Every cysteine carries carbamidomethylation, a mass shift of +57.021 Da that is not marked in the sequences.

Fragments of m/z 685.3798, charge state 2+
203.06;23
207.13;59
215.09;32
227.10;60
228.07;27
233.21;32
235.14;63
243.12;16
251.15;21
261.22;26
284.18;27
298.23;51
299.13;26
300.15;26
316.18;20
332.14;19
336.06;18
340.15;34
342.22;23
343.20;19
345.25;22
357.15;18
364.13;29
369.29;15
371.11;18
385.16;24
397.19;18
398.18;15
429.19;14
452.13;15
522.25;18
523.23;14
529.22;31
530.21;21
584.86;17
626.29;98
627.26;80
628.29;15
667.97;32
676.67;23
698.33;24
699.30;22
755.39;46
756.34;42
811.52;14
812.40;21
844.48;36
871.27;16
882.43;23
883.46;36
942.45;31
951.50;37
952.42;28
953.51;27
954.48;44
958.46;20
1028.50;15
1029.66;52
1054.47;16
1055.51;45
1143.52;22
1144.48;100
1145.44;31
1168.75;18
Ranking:
1. LIDSWEPAIGIR (prob. 90%)
Modifications: none
Formula: C63H100N16O18
Theoretical neutral mass: 1368.7402 Da
Precursor mass error: +3.6 ppm
Bond coverage: 7 of 11
From protein: Transcription activator GutR (gutR, P39143)
Protein positions: 804-815
Taxon: Bacillus subtilis
Measured neutral mass: 1368.745 Da
Fragment ions: 227.10 b2, 342.22 b3, 345.25 y3, 429.19 b4, 529.22 y5, 626.29 y6, 755.39 y7, 1028.50 y9, 1143.52 y10

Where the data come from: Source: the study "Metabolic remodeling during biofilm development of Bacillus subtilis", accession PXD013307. Species sampled: Bacillus subtilis subsp. subtilis NCIB 3610 = ATCC 6051 = DSM 10. Conditions of this sample: strain: NCIB 3610; material: pellicle biofilm cells; time: 28 h. Digestion of the proteins employed trypsin. How were the ions fragmented? By HCD. Fragment m/z values are accurate only to about 0.5.